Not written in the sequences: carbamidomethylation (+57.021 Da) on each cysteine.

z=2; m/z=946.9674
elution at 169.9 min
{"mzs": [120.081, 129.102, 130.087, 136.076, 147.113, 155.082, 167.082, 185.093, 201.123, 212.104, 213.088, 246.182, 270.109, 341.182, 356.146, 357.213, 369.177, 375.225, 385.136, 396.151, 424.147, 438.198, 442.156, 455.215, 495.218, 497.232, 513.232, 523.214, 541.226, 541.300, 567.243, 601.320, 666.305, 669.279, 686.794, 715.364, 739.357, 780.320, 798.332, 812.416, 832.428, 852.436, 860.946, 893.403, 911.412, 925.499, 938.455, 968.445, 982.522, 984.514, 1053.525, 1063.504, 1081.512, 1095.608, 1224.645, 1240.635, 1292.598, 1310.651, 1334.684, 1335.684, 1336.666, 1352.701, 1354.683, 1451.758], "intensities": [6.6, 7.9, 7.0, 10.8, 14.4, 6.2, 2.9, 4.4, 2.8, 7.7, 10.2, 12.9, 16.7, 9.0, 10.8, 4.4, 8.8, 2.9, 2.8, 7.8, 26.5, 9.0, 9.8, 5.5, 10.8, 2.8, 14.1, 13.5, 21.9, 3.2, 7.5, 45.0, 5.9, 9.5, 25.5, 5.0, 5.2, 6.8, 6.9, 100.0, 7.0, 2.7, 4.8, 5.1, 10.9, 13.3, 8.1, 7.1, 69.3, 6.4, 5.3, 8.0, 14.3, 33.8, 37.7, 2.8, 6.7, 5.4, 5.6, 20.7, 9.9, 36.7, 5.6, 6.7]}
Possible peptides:
1. GDGPDVQELGLPNPEEVK: 0.99
Modifications: none
Chemical formula: C81H129N21O31
Precursor error: +2.1 ppm
Share of listed intensity explained: 85%
Species: Homo sapiens
Precursor neutral mass: 1891.920 Da
Residues the ladder does not order: G1-D2, P4-D5, P14-E15
Assignments: 129.102: y1-H2O, 130.087: y1-NH3, 147.113: y1, 155.082: internal GP, 185.093: internal PD-CO, 212.104: internal PN, 213.088: internal PD, 246.182: y2, 270.109: internal DGP, 356.146: internal PEE, 357.213: y3-H2O, 369.177: internal GPDV, 375.225: y3, 385.136: internal DGPD, 424.147: b5-H2O, 438.198: internal PNPE, 442.156: b5, 455.215: internal PEEV, 513.232: a6, 523.214: b6-H2O, 541.226: b6, 567.243: internal PNPEE, 601.320: y5, 669.279: b7, 715.364: y6, 780.320: b8-H2O, 798.332: b8, 812.416: y7, 832.428: y15²⁺, 852.436: y16-NH3²⁺, 860.946: y16²⁺, 893.403: b9-H2O, 911.412: b9, 925.499: y8, 938.455: prec-NH3²⁺, 968.445: b10, 982.522: y9, 1053.525: a11, 1063.504: b11-H2O, 1081.512: b11, 1095.608: y10, 1224.645: y11, 1292.598: b13, 1334.684: y12-H2O, 1335.684: y12-NH3, 1352.701: y12, 1451.758: y13

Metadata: Sample species: Homo sapiens. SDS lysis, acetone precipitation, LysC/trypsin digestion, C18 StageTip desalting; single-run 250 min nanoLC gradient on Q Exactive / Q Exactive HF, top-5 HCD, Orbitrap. Sample details: material: cell line; strain: IGROV1. Protein cleavage by trypsin. Fragment ions were generated by HCD.